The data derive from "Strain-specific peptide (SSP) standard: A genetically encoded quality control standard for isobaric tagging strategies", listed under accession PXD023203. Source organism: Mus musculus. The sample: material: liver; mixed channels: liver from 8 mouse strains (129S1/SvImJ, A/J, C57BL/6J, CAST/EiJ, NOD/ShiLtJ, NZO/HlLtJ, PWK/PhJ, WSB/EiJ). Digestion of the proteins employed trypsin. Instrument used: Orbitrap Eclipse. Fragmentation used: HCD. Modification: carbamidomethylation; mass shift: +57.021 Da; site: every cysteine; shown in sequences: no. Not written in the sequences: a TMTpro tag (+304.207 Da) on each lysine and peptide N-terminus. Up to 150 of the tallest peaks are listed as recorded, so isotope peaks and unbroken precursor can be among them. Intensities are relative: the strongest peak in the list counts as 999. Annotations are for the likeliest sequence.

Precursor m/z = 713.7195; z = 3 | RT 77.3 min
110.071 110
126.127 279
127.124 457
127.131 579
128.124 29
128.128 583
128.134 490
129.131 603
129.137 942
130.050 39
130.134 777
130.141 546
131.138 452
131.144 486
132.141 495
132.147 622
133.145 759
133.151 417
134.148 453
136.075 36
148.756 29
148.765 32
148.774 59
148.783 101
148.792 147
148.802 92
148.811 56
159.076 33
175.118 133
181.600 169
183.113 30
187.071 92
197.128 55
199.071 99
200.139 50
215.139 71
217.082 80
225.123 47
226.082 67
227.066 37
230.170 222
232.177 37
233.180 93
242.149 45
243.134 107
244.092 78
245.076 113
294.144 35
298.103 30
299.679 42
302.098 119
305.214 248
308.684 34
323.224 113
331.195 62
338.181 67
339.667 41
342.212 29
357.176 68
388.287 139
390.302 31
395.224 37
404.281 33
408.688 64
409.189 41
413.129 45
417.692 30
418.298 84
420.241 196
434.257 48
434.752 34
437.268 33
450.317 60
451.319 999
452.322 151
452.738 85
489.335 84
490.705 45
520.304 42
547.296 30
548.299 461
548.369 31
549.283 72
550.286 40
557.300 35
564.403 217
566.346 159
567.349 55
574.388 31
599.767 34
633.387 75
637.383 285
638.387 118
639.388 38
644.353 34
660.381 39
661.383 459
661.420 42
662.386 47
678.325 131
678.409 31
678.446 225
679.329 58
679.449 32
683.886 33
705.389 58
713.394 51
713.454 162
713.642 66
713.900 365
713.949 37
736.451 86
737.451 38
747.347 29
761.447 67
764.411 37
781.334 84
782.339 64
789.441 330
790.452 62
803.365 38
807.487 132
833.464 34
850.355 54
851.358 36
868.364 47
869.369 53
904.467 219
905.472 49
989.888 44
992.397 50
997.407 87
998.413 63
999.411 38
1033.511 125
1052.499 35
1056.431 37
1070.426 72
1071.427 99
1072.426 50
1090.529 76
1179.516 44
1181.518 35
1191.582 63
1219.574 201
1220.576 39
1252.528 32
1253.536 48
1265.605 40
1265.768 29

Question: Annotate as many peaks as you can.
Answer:
| m/z | ion |
|---|---|
| 451.319 | y1 +K |
| 564.403 | y2 +I |
| 678.446 | y3 +N |
| 807.487 | y4 +E |
| 420.241 | b1 +D |
| 548.299 | b2 +Q |
| 661.383 | b3 +L |
| 789.441 | b4 +Q |
| 904.467 | b5 +D |
| 1033.511 | b6 +E |
| 1090.529 | b7 +G |
| 1219.574 | b8 +E |
| 661.420 | y3-NH3 |
| 644.353 | b3-NH3 |
| 520.304 | a2 |
| 633.387 | a3 |
| 761.447 | a4 |
| 1191.582 | a8 |
| 302.098 | int. DEG |
| 357.176 | int. LQD |
| 305.214 | cleaved tag |
| 126.127 | reporter ion |
| 127.124 | reporter ion |
| 127.131 | reporter ion |
| 128.124 | reporter ion |
| 128.128 | reporter ion |
| 128.134 | reporter ion |
| 129.131 | reporter ion |
| 129.137 | reporter ion |
| 130.134 | reporter ion |
| 130.141 | reporter ion |
| 131.138 | reporter ion |
| 131.144 | reporter ion |
| 132.141 | reporter ion |
| 132.147 | reporter ion |
| 133.145 | reporter ion |
| 133.151 | reporter ion |
| 134.148 | reporter ion |
| 452.322 | y1 iso1 |
| 662.386 | b3 iso1 |
| 679.449 | y3 iso1 |
| 790.452 | b4 iso1 |
| 905.472 | b5 iso1 |
| 1220.576 | b8 iso1 |

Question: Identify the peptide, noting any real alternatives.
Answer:
  DQLQDEGELENIK (high)

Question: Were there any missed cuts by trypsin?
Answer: It has none.

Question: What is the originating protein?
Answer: Cytochrome P450, family 4, subfamily a, polypeptide 32 (Cyp4a32, A2A8T1), residues 271 to 283 (shared; other genes: 1).

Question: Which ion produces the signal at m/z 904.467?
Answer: m/z 904.467 represents b5, namely the first 5 residues (DQLQD), charge 1+.

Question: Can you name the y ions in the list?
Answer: y1, y2, y3 and y4.